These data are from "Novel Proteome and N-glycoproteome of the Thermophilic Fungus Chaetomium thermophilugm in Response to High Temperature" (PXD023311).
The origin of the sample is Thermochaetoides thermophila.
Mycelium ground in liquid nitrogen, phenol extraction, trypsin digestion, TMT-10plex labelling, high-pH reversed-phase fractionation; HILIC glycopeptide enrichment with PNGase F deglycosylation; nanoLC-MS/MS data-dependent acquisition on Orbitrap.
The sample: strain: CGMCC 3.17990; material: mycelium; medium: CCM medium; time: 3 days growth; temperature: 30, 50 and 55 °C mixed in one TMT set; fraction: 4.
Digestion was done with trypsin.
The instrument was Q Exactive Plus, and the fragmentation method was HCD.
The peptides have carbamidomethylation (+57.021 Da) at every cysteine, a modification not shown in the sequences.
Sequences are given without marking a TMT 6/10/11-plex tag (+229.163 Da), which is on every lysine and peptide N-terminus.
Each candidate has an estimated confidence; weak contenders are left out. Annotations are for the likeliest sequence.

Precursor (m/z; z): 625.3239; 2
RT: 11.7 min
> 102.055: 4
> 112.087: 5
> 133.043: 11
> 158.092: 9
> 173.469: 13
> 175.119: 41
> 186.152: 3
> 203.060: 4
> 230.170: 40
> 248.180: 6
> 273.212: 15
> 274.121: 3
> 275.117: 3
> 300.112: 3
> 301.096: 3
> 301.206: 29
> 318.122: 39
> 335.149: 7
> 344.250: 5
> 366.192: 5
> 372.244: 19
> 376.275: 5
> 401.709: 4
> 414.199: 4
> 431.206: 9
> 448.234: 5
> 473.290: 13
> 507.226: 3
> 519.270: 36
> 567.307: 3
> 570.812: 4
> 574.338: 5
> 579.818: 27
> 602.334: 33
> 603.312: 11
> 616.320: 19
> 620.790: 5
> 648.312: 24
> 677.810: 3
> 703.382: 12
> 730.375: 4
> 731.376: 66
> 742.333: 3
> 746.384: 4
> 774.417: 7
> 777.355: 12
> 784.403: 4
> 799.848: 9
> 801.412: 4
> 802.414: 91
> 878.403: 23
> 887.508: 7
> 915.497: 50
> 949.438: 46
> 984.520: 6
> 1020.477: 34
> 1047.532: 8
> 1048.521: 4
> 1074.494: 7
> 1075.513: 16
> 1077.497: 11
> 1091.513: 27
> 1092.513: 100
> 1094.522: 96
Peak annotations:
mz,ion
102.055,imm(E)
112.087,imm(R-17)
133.043,imm(C(cam))
158.092,y1-17
175.119,y1
230.170,intact tag
273.212,a1
274.121,internal LC
301.206,b1
318.122,y2-17
335.149,y2
344.250,a2
372.244,b2
431.206,y3-17
448.234,y3
473.290,b3
519.270,y4
574.338,a4
602.334,b4
616.320,prec-18^2+
648.312,y5
703.382,a5
731.376,b5
774.417,a6
777.355,y6
784.403,b6-18
802.414,b6
878.403,y7
887.508,a7
915.497,b7
949.438,y8
Best hit: AATEEALCR
Chance of being right: 0.99
Mods: only the fixed ones
Calculated monoisotopic mass: 1248.6335 Da
Matched intensity: 61%
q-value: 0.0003
Precursor neutral mass: 1248.633 Da